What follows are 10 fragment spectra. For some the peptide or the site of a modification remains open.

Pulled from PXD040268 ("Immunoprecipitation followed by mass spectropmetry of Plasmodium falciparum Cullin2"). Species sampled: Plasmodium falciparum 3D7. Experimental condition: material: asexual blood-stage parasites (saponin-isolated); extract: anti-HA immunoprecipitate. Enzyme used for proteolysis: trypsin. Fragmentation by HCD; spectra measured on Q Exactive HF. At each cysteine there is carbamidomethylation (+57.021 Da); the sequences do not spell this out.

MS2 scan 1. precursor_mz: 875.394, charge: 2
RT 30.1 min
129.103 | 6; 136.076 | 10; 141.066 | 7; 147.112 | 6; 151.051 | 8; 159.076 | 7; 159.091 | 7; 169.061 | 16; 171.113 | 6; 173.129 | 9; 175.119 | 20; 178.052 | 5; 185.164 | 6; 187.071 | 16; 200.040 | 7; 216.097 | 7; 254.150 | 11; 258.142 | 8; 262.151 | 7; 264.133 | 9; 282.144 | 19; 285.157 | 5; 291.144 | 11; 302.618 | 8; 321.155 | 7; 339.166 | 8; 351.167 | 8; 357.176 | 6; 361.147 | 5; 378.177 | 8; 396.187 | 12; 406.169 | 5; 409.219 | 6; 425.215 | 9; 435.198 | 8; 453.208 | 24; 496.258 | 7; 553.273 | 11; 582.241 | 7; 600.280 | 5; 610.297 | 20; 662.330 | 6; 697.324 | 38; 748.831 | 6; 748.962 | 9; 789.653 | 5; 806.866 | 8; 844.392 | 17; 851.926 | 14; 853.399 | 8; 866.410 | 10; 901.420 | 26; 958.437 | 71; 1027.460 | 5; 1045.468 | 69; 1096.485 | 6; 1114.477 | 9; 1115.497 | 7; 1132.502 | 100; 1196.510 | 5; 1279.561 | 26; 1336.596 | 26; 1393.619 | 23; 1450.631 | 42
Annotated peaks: no assignments
Candidates: no reliable match

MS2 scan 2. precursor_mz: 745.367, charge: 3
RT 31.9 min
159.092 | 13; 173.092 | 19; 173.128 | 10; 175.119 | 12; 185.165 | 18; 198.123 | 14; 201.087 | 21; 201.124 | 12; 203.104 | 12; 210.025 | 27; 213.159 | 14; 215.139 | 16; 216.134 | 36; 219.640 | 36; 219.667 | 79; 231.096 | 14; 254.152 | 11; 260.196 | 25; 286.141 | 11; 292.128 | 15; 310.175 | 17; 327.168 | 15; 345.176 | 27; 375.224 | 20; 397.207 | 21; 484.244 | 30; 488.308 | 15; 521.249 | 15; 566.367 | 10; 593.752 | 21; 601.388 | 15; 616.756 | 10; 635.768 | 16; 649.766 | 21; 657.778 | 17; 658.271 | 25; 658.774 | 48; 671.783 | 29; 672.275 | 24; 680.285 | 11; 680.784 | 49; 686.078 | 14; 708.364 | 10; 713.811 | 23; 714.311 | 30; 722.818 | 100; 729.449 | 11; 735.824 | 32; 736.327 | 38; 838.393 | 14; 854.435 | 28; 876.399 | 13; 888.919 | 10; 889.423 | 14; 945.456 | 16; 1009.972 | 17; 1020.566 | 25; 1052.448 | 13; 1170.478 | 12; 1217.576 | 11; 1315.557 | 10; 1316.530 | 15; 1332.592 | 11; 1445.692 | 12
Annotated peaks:
y2	310.18
y3	397.21
y4	484.24
y7	876.40
y10	1217.58
y11	1332.59
y12	1445.69
y14++	838.39
y15++	888.92
y16++	945.46
y17++	1009.97
b2	216.13
b3	345.18
b3++	173.09
y6-NH3	708.36
y11-NH3	1315.56
b2-H2O	198.12
b3-H2O	327.17
y15++ isotope	889.42
Candidates:
1. SKELTTEIDNNIEQISSYK + a sodium ion in place of a proton (+21.982 Da) (site open) [highly likely, 90%]
From protein: Keratin, type I cytoskeletal 10 (KRT10, P13645)

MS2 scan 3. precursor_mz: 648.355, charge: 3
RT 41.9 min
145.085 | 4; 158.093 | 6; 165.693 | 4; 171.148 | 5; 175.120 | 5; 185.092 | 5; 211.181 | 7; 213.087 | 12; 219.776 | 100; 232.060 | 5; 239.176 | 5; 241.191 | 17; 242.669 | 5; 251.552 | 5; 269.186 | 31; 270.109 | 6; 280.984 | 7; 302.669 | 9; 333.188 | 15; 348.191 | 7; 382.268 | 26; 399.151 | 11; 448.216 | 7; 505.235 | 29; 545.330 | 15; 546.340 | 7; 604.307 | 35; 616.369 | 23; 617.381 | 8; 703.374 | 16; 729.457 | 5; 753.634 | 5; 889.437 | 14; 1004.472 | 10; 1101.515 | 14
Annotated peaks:
y1	175.12
y3	333.19
y4	448.22
y5	505.24
y6	604.31
y7	703.37
y9	889.44
y10	1004.47
y11	1101.52
b2	269.19
b3	382.27
b4	545.33
b5	616.37
b6	729.46
y1-NH3	158.09
a2	241.19
internal PD-CO	185.09
internal PD	213.09
internal PDG	270.11
internal IYA	348.19
internal PDGE	399.15
Candidates:
1. [+42.0106]-LLIYAILPDGEVVGDSAR [highly likely, 90%]
Bonds covered: 14 of 17 | From protein: Alpha-2-macroglobulin (A2M, Q7SIH1)

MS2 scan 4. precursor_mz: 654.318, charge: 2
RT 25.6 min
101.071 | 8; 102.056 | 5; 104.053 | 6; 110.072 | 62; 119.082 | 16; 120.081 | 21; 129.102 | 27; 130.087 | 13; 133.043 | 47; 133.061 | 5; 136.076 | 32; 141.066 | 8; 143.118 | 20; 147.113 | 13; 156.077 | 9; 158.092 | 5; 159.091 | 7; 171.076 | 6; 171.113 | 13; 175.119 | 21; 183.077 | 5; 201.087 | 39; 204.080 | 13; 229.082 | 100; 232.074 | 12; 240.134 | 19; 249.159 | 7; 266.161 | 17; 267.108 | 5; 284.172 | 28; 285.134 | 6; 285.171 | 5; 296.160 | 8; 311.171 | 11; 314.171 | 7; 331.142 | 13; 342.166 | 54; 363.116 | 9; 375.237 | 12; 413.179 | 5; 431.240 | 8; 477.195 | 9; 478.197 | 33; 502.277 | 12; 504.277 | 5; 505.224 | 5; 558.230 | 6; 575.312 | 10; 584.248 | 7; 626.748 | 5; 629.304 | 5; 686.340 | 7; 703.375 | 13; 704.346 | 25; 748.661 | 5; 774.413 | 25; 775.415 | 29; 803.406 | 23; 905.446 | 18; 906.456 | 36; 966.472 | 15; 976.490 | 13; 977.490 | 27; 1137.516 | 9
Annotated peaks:
y1	147.11
y2	284.17
y3	431.24
y4	502.28
y7	803.41
y8	966.47
b2	229.08
b3	342.17
b4	505.22
y1-H2O	129.10
y1-NH3	130.09
y2-H2O	266.16
a2	201.09
a3	314.17
internal FH	285.13
immonium H	110.07
immonium F	120.08
immonium Y	136.08
Candidates:
1. [+26.0157]-SDLYVSDAFHK [highly likely, 85%]
Bonds covered: 7 of 10 | From protein: Antithrombin-III (SERPINC1, P41361)

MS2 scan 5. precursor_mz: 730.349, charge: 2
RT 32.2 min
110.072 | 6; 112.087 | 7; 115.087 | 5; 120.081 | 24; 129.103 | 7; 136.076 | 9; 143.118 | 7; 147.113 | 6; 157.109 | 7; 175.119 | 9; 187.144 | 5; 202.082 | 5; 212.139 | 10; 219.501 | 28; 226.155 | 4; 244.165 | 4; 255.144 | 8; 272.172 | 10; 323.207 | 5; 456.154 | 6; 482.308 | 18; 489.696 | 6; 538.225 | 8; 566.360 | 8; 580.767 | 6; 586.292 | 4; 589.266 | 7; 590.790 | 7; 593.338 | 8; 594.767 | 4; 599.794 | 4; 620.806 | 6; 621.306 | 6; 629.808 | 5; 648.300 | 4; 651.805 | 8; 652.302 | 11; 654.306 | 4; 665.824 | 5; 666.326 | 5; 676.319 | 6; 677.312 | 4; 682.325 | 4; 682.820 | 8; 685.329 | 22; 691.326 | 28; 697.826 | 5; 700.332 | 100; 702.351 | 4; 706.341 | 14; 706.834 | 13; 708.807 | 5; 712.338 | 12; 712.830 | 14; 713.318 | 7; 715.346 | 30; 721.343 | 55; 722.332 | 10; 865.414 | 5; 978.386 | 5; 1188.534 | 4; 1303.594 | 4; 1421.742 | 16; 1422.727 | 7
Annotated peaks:
y1	175.12
y2	272.17
y4	482.31
y9++	586.29
y10++	629.81
b2	202.08
b8	978.39
b10	1188.53
y1-H2O	157.11
y2-NH3	255.14
y10-H2O++	620.81
y10-NH3++	621.31
prec-H2O++	721.34
immonium R-NH3	112.09
immonium F	120.08
immonium Y	136.08
Candidates:
1. SNSFVYLEPLPR + a calcium ion in place of two protons (+37.947 Da) (site open) [less likely, 30%]

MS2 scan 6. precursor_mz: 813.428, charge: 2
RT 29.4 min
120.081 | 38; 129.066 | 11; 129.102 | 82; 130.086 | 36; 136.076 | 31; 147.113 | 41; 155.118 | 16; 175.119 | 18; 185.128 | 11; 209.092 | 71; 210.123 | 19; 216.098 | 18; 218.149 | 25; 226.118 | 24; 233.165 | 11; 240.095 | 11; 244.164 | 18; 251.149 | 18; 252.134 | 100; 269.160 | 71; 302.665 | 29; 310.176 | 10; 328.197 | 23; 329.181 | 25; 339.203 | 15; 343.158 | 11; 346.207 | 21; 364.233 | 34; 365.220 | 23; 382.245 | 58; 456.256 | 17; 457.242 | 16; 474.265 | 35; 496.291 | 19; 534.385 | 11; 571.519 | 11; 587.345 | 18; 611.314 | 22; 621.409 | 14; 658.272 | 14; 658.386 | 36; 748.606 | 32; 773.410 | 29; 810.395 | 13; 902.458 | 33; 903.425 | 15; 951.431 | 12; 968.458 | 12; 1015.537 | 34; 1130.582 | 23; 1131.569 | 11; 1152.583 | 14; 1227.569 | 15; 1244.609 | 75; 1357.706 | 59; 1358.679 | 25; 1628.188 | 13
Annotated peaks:
y1	147.11
y2	218.15
y3	346.21
y4	474.27
y5	587.35
y6	658.39
y7	773.41
y8	902.46
y9	1015.54
y11	1244.61
y12	1357.71
b2	269.16
b3	382.25
b4	496.29
b5	611.31
b8	968.46
b10	1152.58
y1-H2O	129.10
y1-NH3	130.09
y3-H2O	328.20
y3-NH3	329.18
y4-H2O	456.26
y4-NH3	457.24
y11-NH3	1227.57
b2-H2O	251.15
b2-NH3	252.13
b3-H2O	364.23
b3-NH3	365.22
b8-NH3	951.43
internal AL	185.13
internal LND	343.16
Candidates:
1. [+26.0157]-NKLNDLEDALQQAK [highly likely, 90%]
Bonds covered: 12 of 13 | From protein: Keratin, type II cytoskeletal 1 (KRT1, P04264)

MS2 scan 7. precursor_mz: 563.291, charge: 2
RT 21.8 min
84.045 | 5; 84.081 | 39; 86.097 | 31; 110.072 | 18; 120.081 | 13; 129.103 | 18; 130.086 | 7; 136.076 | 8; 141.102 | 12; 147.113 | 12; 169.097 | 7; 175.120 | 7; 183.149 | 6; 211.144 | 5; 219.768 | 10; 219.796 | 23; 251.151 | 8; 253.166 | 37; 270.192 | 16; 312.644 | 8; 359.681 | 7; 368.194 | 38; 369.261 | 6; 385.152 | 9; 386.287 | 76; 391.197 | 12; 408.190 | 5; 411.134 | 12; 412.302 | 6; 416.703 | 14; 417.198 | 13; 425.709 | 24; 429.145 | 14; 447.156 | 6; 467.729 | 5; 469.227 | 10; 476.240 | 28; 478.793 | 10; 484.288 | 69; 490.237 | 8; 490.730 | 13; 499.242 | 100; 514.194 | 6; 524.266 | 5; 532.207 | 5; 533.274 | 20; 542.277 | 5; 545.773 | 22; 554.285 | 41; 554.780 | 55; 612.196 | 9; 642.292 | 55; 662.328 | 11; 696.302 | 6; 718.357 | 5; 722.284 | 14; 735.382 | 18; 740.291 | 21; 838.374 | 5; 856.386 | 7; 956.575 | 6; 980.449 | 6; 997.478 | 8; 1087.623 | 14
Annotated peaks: no assignments
Candidates: unassigned

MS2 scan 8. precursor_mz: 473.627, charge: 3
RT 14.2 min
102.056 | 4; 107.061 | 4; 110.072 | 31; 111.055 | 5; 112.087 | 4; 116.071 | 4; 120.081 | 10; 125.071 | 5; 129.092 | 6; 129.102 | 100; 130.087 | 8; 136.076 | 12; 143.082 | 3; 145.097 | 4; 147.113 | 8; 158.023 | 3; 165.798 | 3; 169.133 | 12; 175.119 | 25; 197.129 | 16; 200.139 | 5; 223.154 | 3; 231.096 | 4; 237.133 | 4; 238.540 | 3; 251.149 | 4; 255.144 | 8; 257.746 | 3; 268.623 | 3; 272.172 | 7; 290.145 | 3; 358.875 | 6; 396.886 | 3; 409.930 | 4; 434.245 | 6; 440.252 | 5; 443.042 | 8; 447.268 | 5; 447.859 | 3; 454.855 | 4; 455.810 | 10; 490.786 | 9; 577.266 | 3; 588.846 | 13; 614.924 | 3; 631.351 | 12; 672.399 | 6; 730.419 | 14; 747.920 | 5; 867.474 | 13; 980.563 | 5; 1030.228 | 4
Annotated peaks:
y1	175.12
y2	290.15
y5	631.35
y6	730.42
y7	867.47
y7++	434.25
y8	980.56
y8++	490.79
y10++	588.85
internal PVLH	447.27
immonium H	110.07
immonium R-NH3	112.09
Candidates:
1. IKPVLHVNKVDR with an M+1 precursor [almost certain, 99%]
Bonds covered: 7 of 11 | From protein: Elongation factor 2 (PF3D7_1451100, Q8IKW5)

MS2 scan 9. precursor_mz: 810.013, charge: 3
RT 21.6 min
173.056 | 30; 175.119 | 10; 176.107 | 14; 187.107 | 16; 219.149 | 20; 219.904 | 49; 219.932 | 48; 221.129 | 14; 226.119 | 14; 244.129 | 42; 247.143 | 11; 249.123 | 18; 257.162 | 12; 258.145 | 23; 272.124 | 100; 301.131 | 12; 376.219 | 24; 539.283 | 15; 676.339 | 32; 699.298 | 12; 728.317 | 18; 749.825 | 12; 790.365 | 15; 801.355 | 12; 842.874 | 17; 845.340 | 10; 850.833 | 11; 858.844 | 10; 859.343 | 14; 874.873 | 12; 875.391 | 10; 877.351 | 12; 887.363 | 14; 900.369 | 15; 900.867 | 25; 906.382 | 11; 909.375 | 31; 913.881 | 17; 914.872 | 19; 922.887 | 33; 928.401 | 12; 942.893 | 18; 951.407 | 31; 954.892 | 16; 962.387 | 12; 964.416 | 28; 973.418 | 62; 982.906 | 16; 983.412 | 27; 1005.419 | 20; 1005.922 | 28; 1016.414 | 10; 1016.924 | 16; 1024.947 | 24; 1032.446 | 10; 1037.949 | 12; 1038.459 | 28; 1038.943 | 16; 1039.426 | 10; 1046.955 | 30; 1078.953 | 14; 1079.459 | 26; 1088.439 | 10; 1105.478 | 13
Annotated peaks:
y3	376.22
y4	539.28
y5	676.34
y14++	874.87
y15++	954.89
y16++	1005.42
y17++	1078.95
b2	173.06
b3	272.12
y2-H2O	257.16
y2-NH3	258.15
y11-H2O++	699.30
y16-CH4SO++	973.42
y17-CH4SO++	1046.96
a3	244.13
y16++ isotope	1005.92
y17++ isotope	1079.46
Candidates:
1. GDVFTCSVM[+15.9949]HEALHNHYTQK with a potassium ion in place of a proton (+37.956 Da) (unlocalised) [about even, 40%]

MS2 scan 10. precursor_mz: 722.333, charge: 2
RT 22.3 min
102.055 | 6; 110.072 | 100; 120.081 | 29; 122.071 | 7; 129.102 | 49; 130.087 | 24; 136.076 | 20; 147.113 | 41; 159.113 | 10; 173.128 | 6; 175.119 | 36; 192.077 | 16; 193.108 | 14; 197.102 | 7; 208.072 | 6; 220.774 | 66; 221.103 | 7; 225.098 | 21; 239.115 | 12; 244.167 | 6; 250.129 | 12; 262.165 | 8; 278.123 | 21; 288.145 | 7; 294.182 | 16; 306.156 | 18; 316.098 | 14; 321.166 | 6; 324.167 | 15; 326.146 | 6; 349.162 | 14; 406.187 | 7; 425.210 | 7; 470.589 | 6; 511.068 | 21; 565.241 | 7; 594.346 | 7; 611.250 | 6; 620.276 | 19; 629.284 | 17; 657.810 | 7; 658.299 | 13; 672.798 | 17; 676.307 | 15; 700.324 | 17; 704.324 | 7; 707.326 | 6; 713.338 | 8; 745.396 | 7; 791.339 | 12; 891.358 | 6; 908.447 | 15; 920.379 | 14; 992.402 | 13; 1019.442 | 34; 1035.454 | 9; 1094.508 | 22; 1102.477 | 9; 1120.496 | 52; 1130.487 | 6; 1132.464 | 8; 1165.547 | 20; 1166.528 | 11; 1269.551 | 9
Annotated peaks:
y1	147.11
y2	294.18
y6	791.34
y7	920.38
y8	1019.44
y9	1120.50
y10++	629.28
y11++	672.80
b3	324.17
b4	425.21
y1-H2O	129.10
y1-NH3	130.09
y9-H2O	1102.48
y10-H2O++	620.28
b3-H2O	306.16
b10-H2O	1132.46
a2	159.11
internal SH-CO	197.10
internal HT-H2O	221.10
internal SH	225.10
internal HT	239.12
internal SHT	326.15
immonium E	102.06
immonium H	110.07
immonium F	120.08
Candidates:
1. VSHTVEDCLSFK + a sodium ion in place of a proton (+21.982 Da) (site open) [highly likely, 90%]
From protein: Complement C3 (C3, Q2UVX4)